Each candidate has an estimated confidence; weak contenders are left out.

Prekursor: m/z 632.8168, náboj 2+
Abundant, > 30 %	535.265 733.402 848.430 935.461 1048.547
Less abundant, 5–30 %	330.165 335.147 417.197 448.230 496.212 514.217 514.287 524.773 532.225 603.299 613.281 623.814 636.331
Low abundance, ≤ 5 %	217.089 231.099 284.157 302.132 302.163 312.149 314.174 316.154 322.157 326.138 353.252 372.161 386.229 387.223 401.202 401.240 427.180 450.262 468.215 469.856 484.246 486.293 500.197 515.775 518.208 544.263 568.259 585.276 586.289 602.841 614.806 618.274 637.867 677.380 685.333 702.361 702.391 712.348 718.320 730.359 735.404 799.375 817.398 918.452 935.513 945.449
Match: SELSDVVSLC(+57.02)R
Confidence: secure, 99%
Modifications: carbamidomethylation on C10 | Formula: C51H89N15O20S | Mass error: +4.9 ppm | Share of listed intensity explained: 80% | Protein match: Uncharacterized protein (DAPK24_002960, A0AAV5QZ62) | Neutral mass: 1263.619 Da | Order taken from the database: S1-E2, C10-R11
Interpreted peaks:
m/z 935.461: y8
m/z 535.265: y4
m/z 848.430: y7
m/z 733.402: y6
m/z 1048.547: y9
m/z 532.225: b5
m/z 524.773: y9²⁺
m/z 448.230: y3
m/z 330.165: b3
m/z 335.147: y2
m/z 514.217: b5-H2O
m/z 623.814: prec-H2O²⁺
m/z 417.197: b4
m/z 613.281: b6-H2O
m/z 730.359: b7
m/z 712.348: b7-H2O
m/z 702.361: a7
m/z 515.775: y9-H2O²⁺
m/z 302.132: int. SDV
m/z 312.149: b3-H2O
m/z 401.202: int. SDVV
m/z 817.398: b8
m/z 799.375: b8-H2O

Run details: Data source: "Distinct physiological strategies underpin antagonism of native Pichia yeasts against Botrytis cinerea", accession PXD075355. Species in the dataset: Pichia kudriavzevii and Pichia kluyveri. Recorded for this sample: material: cells from culture; treatment: mono-culture. Protein cleavage by trypsin. Spectrometer: timsTOF Pro.